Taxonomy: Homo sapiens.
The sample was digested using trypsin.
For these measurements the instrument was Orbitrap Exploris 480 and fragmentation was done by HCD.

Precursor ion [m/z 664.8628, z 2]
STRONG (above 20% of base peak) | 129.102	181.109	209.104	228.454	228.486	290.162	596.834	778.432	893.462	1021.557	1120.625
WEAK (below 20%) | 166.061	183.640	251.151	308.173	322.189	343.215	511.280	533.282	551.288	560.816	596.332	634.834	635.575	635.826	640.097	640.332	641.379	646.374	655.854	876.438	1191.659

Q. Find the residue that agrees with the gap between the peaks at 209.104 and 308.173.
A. Spacing 99.069 -> valine (V), residue mass 99.068.

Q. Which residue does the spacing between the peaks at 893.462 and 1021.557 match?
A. Measured gap 128.095 versus residue mass 128.095: a match to lysine (K).

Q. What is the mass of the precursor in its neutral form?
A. Taking the proton mass 1.00728 off the m/z and then multiplying by 2 gives 1327.711 Da.

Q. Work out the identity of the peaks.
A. {"y3 +APR": 343.215, "y6 +GLQ": 641.379, "y7 +H": 778.432, "y8 +D": 893.462, "y9 +K": 1021.557, "y9²⁺": 511.280, "y10 +V": 1120.625, "y10²⁺": 560.816, "y11 +A": 1191.659, "y11²⁺": 596.332, "b2 +HA": 209.104, "b3 +V": 308.173, "b5 +KD": 551.288, "y8-NH3": 876.438, "b3-H2O": 290.162, "b5-H2O": 533.282, "a2": 181.109, "prec-H2O²⁺": 655.854, "y11²⁺ isotope": 596.834}

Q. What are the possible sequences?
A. HAVKDHGLQAPR
Probability correct: 99%

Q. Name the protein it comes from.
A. Isoform 2 of Myc-associated zinc finger protein (MAZ, P56270-2), residues 437 to 448.

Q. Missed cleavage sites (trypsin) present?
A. Missed after K4; count 1.